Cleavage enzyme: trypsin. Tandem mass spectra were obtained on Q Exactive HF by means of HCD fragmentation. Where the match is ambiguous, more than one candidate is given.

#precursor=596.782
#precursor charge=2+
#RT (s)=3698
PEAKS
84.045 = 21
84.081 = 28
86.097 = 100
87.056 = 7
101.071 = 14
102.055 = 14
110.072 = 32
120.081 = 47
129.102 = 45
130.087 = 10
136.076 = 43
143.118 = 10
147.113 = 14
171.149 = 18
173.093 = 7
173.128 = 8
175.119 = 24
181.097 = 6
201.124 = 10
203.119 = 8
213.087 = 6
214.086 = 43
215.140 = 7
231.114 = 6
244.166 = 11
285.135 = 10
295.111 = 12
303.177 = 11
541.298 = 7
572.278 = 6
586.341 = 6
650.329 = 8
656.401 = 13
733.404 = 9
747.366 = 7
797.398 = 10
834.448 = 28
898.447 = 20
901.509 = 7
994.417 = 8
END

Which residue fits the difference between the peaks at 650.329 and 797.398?
The gap comes to 147.069. The residue that fits is phenylalanine (F), residue mass 147.068.

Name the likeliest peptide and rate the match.
FM[Oxidation]TFQM[Oxidation]SLR - 99%

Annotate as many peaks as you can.
84.05 → Q-NH3 immonium
86.10 → L/I immonium
101.07 → Q immonium
120.08 → F immonium
175.12 → y1
231.11 → b2-CH4SO
295.11 → b2
650.33 → y5
733.40 → y6-CH4SO
797.40 → y6
834.45 → y7-CH4SO
898.45 → y7

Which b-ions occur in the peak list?
b2.